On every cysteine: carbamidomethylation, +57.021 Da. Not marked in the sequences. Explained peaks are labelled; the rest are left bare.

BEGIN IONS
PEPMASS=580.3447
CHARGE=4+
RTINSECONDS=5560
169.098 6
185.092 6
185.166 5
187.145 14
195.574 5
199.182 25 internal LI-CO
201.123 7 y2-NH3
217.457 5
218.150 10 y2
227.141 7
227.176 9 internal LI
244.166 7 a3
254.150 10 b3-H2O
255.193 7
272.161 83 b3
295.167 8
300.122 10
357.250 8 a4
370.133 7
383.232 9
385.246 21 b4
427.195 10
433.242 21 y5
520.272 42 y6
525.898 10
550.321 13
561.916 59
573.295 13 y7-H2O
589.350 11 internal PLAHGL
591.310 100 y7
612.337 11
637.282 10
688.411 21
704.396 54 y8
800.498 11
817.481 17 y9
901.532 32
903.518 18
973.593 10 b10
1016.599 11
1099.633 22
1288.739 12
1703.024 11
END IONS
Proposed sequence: TGLIPLAHGLVSAGLTLIASGGTAK [0.90]
Theoretical neutral mass: 2317.3369 Da
Precursor mass error: +5.5 ppm
Matched intensity: 57%
Neutral mass: 2317.350 Da

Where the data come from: The peptides result from digestion with trypsin. Fragmentation mode: HCD.